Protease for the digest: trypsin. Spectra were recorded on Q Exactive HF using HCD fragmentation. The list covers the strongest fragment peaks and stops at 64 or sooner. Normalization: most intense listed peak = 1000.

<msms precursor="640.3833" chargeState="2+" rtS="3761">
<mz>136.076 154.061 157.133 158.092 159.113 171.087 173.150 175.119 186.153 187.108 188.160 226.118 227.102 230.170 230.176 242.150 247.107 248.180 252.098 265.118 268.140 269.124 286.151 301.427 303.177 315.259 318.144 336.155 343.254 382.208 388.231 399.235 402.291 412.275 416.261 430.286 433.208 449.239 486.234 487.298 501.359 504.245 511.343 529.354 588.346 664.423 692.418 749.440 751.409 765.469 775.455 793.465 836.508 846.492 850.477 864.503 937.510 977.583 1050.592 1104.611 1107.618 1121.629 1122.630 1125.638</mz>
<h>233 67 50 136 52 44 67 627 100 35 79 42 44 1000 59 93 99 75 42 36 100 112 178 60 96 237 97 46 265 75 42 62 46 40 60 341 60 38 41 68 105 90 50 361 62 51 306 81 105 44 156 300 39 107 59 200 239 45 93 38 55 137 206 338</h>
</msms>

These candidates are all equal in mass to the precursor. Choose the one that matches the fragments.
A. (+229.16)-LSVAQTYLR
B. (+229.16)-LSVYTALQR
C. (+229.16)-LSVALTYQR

Choice B, (+229.16)-LSVYTALQR. Number of matched b and y ions: 7 for A, 15 for B and 9 for C.

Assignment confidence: 0.99
Peak assignments:
m/z 230.170: cleaved tag
m/z 175.119: y1
m/z 529.354: b3
m/z 430.286: b2
m/z 692.418: b4
m/z 793.465: b5
m/z 343.254: b1
m/z 937.510: y8
m/z 315.259: a1
m/z 136.076: Y immonium
m/z 864.503: b6
m/z 286.151: y2-NH3
m/z 775.455: b5-H2O
m/z 158.092: y1-NH3
m/z 846.492: b6-H2O
m/z 501.359: a3
m/z 751.409: y6
m/z 247.107: int YT-H2O
m/z 318.144: int YTA-H2O
m/z 303.177: y2
m/z 242.150: int LQ
m/z 487.298: y4
m/z 588.346: y5
m/z 399.235: y3-NH3
m/z 416.261: y3
m/z 850.477: y7
m/z 159.113: int SV-CO
m/z 664.423: a4
m/z 511.343: b3-H2O
m/z 402.291: a2
m/z 336.155: int YTA
m/z 977.583: b7
m/z 765.469: a5
m/z 412.275: b2-H2O
m/z 836.508: a6
m/z 449.239: int YTAL
m/z 265.118: int YT
m/z 187.108: int SV